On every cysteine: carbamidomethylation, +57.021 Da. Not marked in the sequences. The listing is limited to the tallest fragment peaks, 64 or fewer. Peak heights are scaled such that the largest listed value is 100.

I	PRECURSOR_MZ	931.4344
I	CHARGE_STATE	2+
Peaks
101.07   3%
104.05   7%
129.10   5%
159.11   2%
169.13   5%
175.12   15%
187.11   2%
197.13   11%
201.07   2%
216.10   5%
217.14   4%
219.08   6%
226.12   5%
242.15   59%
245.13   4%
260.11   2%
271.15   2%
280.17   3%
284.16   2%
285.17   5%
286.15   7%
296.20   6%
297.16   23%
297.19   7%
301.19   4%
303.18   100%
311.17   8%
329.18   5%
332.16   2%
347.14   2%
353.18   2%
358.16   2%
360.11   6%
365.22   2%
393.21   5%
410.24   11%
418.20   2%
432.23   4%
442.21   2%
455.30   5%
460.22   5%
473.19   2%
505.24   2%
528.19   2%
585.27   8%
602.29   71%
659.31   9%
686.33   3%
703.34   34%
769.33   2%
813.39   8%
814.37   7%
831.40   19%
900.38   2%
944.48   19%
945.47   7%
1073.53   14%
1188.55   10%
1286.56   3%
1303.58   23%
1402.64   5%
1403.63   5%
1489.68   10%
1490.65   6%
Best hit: GALMSVDDELQTPSDQR
Reliability: 99%
Other possibilities: none
Modified residues: none; Matched intensity: 75%; Backbone bonds with an ion: 14 of 16; Observed mass: 1860.854 Da; Order not shown by the fragments: G1-L3
Annotation: a2 = 101.07 | imm(M) = 104.05 | internal-SV-CO = 159.11 | y1 = 175.12 | internal-SV = 187.11 | internal-MS-H2O = 201.07 | internal-LM-CO = 217.14 | internal-MS = 219.08 | b3 = 242.15 | internal-LM = 245.13 | y2-H2O = 285.17 | y2-NH3 = 286.15 | y2 = 303.18 | internal-LMS = 332.16 | internal-DEL = 358.16 | internal-DDE = 360.11 | y3 = 418.20 | a5 = 432.23 | b5-H2O = 442.21 | b5 = 460.22 | internal-DDEL = 473.19 | y4 = 505.24 | y5 = 602.29 | y6 = 703.34 | y7-H2O = 813.39 | y7-NH3 = 814.37 | y7 = 831.40 | b9-H2O = 900.38 | y8 = 944.48 | y9 = 1073.53 | y10 = 1188.55 | y11-NH3 = 1286.56 | y11 = 1303.58 | y12 = 1402.64 | y12 isotope = 1403.63 | y13 = 1489.68

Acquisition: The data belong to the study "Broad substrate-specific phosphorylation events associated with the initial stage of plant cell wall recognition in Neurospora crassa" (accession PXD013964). The material is from Neurospora crassa. Sample details: strain: FGSC 2489; genotype: wild type; medium: Vogel's salts, pre-grown on 2% sucrose; treatment: D-xylose; dose: 2 mM; time: 2 minute. Proteins were proteolysed with trypsin. The mass spectrometer was Q Exactive.